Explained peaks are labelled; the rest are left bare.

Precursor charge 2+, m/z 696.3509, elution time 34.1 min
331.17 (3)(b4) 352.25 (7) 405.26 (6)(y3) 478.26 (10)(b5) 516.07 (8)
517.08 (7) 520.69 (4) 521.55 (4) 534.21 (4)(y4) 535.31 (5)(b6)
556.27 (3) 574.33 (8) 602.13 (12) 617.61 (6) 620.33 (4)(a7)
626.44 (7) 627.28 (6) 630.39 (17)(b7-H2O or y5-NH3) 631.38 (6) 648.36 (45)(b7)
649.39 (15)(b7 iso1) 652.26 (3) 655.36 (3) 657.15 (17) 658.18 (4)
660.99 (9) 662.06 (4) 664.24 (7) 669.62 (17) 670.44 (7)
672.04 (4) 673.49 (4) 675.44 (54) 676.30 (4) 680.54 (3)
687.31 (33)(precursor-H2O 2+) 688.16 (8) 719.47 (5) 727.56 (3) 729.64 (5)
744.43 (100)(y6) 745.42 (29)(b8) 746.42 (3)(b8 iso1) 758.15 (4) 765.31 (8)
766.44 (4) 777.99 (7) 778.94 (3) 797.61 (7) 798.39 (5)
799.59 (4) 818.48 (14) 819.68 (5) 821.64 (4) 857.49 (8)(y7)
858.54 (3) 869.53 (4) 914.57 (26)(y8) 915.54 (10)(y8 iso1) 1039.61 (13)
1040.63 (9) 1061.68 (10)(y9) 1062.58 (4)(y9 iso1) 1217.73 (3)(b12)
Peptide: SAGDFGLPLEMVR 0.70; SAGDFGIPLEMVR 0.30
The sequence fits with Ile and with Leu.
Measured neutral mass: 1390.687 Da

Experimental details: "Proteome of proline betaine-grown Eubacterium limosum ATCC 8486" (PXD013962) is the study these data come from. Sample source (organism): Eubacterium limosum. Sample details: strain: ATCC 8486; material: cells; medium: defined medium with 50 mM proline betaine; treatment: growth substrate proline betaine. Cleavage enzyme: trypsin. Measurements were performed with Orbitrap Fusion as the instrument. The fragment scans are low resolution (about ±0.5 m/z).